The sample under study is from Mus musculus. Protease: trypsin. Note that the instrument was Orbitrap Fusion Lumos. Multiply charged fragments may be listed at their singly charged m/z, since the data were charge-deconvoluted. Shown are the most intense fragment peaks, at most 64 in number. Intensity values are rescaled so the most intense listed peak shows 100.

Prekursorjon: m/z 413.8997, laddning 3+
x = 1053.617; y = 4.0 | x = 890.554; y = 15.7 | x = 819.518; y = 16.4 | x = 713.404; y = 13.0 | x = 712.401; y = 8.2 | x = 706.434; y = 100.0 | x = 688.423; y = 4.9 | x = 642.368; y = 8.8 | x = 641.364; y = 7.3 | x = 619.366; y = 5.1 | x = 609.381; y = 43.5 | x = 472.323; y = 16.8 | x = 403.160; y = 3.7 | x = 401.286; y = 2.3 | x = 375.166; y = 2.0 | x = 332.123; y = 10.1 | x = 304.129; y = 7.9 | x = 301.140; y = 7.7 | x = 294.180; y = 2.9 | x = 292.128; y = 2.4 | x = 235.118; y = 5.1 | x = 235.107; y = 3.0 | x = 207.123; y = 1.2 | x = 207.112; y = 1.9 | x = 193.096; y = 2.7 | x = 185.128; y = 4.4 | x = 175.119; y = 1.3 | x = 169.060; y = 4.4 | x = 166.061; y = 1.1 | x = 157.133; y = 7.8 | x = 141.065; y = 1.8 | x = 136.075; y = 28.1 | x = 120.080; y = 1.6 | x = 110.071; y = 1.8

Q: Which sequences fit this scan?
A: EGYALPHAILR
Confidence in the match: 0.99

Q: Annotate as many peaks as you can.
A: 110.071 imm(H), 136.075 imm(Y), 157.133 internal AL-CO, 169.060 b2-H2O, 175.119 y1, 185.128 internal AL, 207.112 internal YA-CO, 207.123 internal PH-CO, 235.107 internal YA, 235.118 internal PH, 292.128 internal GYA, 332.123 b3-H2O, 401.286 y3, 403.160 b4-H2O, 472.323 y4, 609.381 y5, 706.434 y6, 819.518 y7, 890.554 y8, 1053.617 y9

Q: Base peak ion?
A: The signal at m/z 706.434 corresponds to y6, namely the last 6 residues (PHAILR), charge 1+.

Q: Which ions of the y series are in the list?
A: y1, y3, y4, y5, y6, y7, y8 and y9.

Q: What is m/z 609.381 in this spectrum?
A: m/z 609.381 = y5; the last 5 residues (HAILR), charge 1+.